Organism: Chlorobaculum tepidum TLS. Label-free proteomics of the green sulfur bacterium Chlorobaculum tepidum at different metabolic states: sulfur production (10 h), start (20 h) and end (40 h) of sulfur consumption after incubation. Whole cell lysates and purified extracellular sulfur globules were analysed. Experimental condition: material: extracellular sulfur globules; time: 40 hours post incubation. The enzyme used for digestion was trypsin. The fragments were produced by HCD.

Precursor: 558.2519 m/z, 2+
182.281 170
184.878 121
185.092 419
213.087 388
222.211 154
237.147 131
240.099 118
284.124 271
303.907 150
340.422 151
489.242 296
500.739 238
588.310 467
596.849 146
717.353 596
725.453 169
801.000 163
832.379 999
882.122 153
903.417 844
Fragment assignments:
y4: 489.242
y5 +V: 588.310
y6 +E: 717.353
y7 +D: 832.379
y8 +A: 903.417
y9++ +P: 500.739
b2 +DP: 213.087
b3 +A: 284.124
a2: 185.092
Best hit: DPADEVNAER
Assignment confidence: very high
Other candidates: none
Modifications: none; Mass error: +0.1 ppm; Share of listed intensity explained: 74%; Backbone bonds with an ion: 6 of 9; Organism: Chlorobaculum tepidum; Precursor neutral mass: 1114.489 Da